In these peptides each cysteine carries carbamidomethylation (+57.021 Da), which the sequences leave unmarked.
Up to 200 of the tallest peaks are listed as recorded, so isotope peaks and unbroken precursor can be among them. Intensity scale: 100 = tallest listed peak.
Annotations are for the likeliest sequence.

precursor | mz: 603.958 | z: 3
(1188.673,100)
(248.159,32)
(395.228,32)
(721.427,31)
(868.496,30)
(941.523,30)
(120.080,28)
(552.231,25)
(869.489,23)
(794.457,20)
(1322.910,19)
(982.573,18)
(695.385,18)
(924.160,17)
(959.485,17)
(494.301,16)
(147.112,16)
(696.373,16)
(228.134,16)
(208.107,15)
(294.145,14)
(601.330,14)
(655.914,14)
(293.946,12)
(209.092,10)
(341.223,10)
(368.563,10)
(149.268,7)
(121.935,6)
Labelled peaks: 147.112 y1, 294.145 y2, 552.231 y4, 228.134 b2, 341.223 b3, 959.485 b9, 120.080 imm. F
Proposed peptide: LNIEVFADGADIEEM(ox)K
Match confidence: 90%
Mods: oxidation on M15
Molecular formula: C78H124N18O29S
Calculated mass: 1808.8502 Da
Cleavages seen: 6 of 15
Observed mass: 1808.852 Da

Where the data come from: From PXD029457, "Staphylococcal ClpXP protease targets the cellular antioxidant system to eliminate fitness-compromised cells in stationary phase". The sample was taken from Staphylococcus aureus. Digestion of the proteins employed trypsin. Instrument | Orbitrap Fusion Lumos.